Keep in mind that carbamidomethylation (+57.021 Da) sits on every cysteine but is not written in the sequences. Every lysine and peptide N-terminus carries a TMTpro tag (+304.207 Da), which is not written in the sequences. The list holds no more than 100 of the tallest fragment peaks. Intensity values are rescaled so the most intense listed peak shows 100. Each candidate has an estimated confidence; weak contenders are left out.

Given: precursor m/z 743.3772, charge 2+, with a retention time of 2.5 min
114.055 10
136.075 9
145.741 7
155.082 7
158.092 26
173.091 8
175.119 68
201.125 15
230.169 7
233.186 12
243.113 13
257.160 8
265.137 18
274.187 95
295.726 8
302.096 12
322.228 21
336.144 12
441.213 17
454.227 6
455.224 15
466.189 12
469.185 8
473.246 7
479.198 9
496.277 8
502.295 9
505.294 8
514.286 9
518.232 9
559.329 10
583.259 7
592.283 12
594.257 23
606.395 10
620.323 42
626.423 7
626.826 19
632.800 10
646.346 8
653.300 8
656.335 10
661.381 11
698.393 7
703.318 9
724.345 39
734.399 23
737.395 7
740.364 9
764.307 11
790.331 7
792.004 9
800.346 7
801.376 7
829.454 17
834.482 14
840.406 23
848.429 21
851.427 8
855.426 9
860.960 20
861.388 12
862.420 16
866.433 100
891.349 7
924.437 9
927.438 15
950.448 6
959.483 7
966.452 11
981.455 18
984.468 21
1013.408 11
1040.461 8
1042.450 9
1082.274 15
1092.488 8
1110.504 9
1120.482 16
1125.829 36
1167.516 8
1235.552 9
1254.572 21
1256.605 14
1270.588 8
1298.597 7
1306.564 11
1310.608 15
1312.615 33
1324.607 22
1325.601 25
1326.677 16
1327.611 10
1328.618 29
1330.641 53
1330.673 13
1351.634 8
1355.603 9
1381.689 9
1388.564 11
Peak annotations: 175.12 is y1, 274.19 is y2, 502.30 is y4, 559.33 is y5, 646.35 is y6, 866.43 is y8, 981.46 is y9, 1110.50 is y10, 505.29 is b2, 620.32 is b3, 840.41 is b5, 927.44 is b6, 984.47 is b7, 158.09 is y1-17, 257.16 is y2-17, 848.43 is y8-18, 1092.49 is y10-18, 966.45 is b7-18, 302.10 is internal EDG, 136.08 is Imm-Y
Match: AEDGYSGVEVR (prob. 0.99)
Formula: C57[13C]7H101N15[15N]2O23 | Explained intensity: 33% | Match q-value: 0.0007 | Species: Homo sapiens | Precursor neutral mass: 1484.740 Da | Stretches of unproven order: G4-Y5, V8-E9

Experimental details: The material is from Homo sapiens. Conditions of this sample: run type: fraction series; material: spinal cord tissue; extract: high-pH reversed-phase peptide fraction; fraction: 28. Digestion protease: trypsin. The spectra come from Orbitrap Astral, and fragmentation was by HCD.